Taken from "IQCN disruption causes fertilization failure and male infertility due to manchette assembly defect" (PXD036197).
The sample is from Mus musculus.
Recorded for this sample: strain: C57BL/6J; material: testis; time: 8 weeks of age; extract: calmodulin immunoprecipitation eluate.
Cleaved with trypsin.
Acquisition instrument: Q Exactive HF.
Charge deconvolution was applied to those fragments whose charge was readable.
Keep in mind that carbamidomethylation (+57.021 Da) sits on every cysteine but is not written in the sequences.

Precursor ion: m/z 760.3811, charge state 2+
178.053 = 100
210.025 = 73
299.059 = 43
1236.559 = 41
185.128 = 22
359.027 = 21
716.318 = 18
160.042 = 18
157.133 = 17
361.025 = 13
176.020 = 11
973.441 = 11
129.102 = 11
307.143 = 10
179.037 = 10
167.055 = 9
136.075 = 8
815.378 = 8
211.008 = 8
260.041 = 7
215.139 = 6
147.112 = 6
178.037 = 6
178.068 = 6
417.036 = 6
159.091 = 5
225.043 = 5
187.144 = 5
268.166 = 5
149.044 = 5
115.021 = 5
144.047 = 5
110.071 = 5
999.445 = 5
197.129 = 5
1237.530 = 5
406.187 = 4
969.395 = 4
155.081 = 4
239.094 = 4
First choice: AIVPGIVQNSPDCK with a sodium ion in place of a proton (+21.982 Da) (unlocalised) (40%)
Fragment assignments: y1-H2O+ 129.102, y1+ 147.112, a2+ 157.133, b2+ 185.128, y2+ 307.143, y8+ 969.395, y11+ 1236.559